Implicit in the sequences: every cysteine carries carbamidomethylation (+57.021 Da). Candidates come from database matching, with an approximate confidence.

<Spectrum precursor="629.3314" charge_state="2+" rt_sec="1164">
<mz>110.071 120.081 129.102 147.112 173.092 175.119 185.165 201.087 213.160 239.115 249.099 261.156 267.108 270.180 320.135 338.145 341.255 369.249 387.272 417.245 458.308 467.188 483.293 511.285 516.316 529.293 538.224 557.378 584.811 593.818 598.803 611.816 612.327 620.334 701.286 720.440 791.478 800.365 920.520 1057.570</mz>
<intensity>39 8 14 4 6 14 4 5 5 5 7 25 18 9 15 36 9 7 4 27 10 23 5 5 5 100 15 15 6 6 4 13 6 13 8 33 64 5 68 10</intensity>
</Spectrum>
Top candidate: AEHEAYVAVLR 99%
PTMs: none
Error: -2.5 ppm
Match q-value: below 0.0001
Precursor neutral mass: 1256.648 Da
Order not shown by the fragments: V9-L10
Peak assignments: immonium H 110.07, a2 173.09, y1 175.12, VL-CO internal 185.17, b2 201.09, VL internal 213.16, EH-CO internal 239.12, EH-H2O internal 249.10, EH internal 267.11, VAV internal 270.18, b3-H2O 320.14, b3 338.15, y3 387.27, y4 458.31, b4 467.19, y9++ 529.29, b5 538.22, y5 557.38, y10-H2O++ 584.81, y10++ 593.82, parent-H2O++ 620.33, b6 701.29, y6 720.44, y7 791.48, b7 800.37, y8 920.52, y9 1057.57

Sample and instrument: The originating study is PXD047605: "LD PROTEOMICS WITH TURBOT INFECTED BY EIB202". Organism of origin: Scophthalmus maximus. The sample: material: liver lipid droplets; time: 48 hours post-injection; treatment: PBS injection (control). The enzyme used for digestion was trypsin. Which instrument and fragmentation? Q Exactive HF and HCD.